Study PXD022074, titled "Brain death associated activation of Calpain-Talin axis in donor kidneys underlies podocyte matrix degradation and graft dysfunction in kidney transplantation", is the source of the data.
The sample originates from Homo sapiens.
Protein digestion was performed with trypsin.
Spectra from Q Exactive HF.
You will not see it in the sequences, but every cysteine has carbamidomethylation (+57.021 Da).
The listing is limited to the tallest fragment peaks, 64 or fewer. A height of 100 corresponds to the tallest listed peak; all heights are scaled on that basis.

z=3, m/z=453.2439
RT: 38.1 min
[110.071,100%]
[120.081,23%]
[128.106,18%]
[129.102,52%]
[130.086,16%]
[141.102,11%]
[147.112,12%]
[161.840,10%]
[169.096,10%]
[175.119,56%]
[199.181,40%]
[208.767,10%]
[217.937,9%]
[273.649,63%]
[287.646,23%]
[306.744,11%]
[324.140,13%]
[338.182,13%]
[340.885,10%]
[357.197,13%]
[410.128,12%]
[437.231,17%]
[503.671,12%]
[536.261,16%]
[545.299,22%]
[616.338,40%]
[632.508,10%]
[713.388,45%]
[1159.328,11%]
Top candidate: HWLHAPAELQR - 99%
Modified residues: none; Chemical formula: C62H92N20O15; Calculated monoisotopic mass: 1356.7051 Da; Precursor error: +3.5 ppm; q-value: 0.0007; Organism: Homo sapiens; Observed mass: 1356.710 Da; Residues whose order the peaks leave open: H1-W2, E8-Q10
Peak labels: 175.119: y1 | 545.299: y4 | 616.338: y5 | 713.388: y6 | 357.197: y6++ | 324.140: b2 | 437.231: b3 | 287.646: b4++ | 141.102: int AP-CO | 169.096: int AP | 110.071: Imm-H